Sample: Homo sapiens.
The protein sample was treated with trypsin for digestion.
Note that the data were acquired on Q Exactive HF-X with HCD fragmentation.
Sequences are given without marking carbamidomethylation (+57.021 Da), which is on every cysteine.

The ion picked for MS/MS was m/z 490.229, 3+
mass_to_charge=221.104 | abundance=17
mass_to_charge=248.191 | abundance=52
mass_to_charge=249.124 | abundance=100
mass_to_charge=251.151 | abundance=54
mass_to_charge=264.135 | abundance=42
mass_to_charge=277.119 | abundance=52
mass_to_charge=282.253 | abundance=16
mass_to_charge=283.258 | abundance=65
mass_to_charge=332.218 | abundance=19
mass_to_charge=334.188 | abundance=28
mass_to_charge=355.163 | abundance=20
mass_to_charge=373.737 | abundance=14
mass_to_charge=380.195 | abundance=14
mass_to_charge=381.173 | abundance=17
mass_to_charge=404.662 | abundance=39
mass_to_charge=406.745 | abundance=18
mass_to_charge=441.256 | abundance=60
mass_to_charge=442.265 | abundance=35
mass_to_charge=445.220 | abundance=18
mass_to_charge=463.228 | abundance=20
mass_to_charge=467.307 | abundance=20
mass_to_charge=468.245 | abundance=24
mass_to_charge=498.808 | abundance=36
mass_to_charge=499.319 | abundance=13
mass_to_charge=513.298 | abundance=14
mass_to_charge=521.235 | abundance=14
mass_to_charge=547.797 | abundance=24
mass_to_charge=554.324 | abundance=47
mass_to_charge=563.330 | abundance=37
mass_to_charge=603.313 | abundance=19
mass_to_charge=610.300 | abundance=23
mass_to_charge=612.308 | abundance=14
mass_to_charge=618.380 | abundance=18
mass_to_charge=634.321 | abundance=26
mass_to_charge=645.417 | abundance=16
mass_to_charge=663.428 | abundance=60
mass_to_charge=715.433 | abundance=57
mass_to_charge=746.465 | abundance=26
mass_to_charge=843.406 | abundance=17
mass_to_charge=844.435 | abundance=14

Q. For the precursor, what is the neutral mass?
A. 1467.665 Da, calculated as (m/z − 1.00728) × 3.

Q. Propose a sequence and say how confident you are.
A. FEIHT(ph)PVS(ph)DK(+4)K(+4) (confidence 0.99)

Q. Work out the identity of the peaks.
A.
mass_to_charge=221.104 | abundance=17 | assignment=n/a
mass_to_charge=248.191 | abundance=52 | assignment=n/a
mass_to_charge=249.124 | abundance=100 | assignment=a2
mass_to_charge=251.151 | abundance=54 | assignment=n/a
mass_to_charge=264.135 | abundance=42 | assignment=b4^2+
mass_to_charge=277.119 | abundance=52 | assignment=b2
mass_to_charge=282.253 | abundance=16 | assignment=n/a
mass_to_charge=283.258 | abundance=65 | assignment=y2
mass_to_charge=332.218 | abundance=19 | assignment=y6-H3PO4^2+
mass_to_charge=334.188 | abundance=28 | assignment=n/a
mass_to_charge=355.163 | abundance=20 | assignment=n/a
mass_to_charge=373.737 | abundance=14 | assignment=n/a
mass_to_charge=380.195 | abundance=14 | assignment=int(EIH)
mass_to_charge=381.173 | abundance=17 | assignment=n/a
mass_to_charge=404.662 | abundance=39 | assignment=n/a
mass_to_charge=406.745 | abundance=18 | assignment=n/a
mass_to_charge=441.256 | abundance=60 | assignment=n/a
mass_to_charge=442.265 | abundance=35 | assignment=n/a
mass_to_charge=445.220 | abundance=18 | assignment=n/a
mass_to_charge=463.228 | abundance=20 | assignment=n/a
mass_to_charge=467.307 | abundance=20 | assignment=y4-H3PO4
mass_to_charge=468.245 | abundance=24 | assignment=n/a
mass_to_charge=498.808 | abundance=36 | assignment=n/a
mass_to_charge=499.319 | abundance=13 | assignment=n/a
mass_to_charge=513.298 | abundance=14 | assignment=n/a
mass_to_charge=521.235 | abundance=14 | assignment=n/a
mass_to_charge=547.797 | abundance=24 | assignment=y9-H3PO4^2+
mass_to_charge=554.324 | abundance=47 | assignment=n/a
mass_to_charge=563.330 | abundance=37 | assignment=n/a
mass_to_charge=603.313 | abundance=19 | assignment=n/a
mass_to_charge=610.300 | abundance=23 | assignment=b5-H3PO4
mass_to_charge=612.308 | abundance=14 | assignment=y10-H3PO4^2+
mass_to_charge=618.380 | abundance=18 | assignment=n/a
mass_to_charge=634.321 | abundance=26 | assignment=n/a
mass_to_charge=645.417 | abundance=16 | assignment=n/a
mass_to_charge=663.428 | abundance=60 | assignment=y6-H3PO4
mass_to_charge=715.433 | abundance=57 | assignment=n/a
mass_to_charge=746.465 | abundance=26 | assignment=n/a
mass_to_charge=843.406 | abundance=17 | assignment=n/a
mass_to_charge=844.435 | abundance=14 | assignment=y7-H3PO4